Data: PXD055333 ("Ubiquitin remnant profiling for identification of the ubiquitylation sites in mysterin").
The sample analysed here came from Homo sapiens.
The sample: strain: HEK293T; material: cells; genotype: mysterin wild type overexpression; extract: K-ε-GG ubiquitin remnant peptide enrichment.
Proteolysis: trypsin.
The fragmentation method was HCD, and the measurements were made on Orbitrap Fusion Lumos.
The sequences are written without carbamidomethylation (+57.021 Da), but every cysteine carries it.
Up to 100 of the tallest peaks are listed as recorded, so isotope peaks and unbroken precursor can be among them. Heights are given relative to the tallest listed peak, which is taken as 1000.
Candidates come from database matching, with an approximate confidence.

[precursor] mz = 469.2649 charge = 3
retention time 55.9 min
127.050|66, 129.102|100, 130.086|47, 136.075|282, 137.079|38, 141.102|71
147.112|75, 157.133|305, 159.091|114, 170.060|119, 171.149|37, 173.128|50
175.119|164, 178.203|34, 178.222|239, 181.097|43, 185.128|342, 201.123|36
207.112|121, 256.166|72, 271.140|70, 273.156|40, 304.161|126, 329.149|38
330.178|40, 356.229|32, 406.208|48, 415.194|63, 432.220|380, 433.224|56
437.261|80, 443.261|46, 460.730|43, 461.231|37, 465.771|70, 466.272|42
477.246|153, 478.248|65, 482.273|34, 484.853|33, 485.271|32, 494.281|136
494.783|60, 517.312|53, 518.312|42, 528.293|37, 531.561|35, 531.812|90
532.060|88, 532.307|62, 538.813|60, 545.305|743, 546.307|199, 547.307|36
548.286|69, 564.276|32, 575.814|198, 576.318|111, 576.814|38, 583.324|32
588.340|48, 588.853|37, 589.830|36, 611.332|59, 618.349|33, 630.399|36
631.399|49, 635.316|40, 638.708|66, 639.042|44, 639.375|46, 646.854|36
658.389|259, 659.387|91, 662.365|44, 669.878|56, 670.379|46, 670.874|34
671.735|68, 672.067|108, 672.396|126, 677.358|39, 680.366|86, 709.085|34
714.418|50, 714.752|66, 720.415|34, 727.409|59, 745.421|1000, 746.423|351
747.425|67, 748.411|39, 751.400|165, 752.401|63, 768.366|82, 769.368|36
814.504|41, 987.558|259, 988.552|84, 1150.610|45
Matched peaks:
y1 +R 175.119
y2 +E 304.161
y3 +Q 432.220
y4 +L 545.305
y4 2+ 273.156
y5 +I 658.389
y6 +S 745.421
y7 +K[+114.0429] 987.558
y7 2+ 494.281
y8 +Y 1150.610
y8 2+ 575.814
y9 2+ +A 611.332
y10 2+ +A 646.854
b2 +IA 185.128
b3 +A 256.166
y3-NH3 415.194
y6-H2O 727.409
a2 157.133
SI-CO internal 173.128
SI internal 201.123
K[+114.0429]S internal 330.178
YK[+114.0429] internal 406.208
K[+114.0429]SI internal 443.261
AYK[+114.0429] internal 477.246
AAYK[+114.0429] internal 548.286
AYK[+114.0429]S internal 564.276
Y immonium 136.075
Y immonium iso1 137.079
y3 iso1 433.224
AYK[+114.0429] internal iso1 478.248
y7 2+ iso1 494.783
y4 iso1 546.307
y4 iso2 547.307
y8 2+ iso1 576.318
y5 iso1 659.387
y6 iso1 746.423
y6 iso2 747.425
y7 iso1 988.552
Candidate: IAAYK[+114.0429]SILQER
Match confidence: near certain
Runners-up: n/a
PTMs: a diglycine remnant of ubiquitin on K5 | Precursor error: +0.3 ppm | Explained intensity: 62% | Protein: X-ray repair cross-complementing protein 5 (XRCC5, P13010) | Protein positions: 261-271 | Measured neutral mass: 1404.773 Da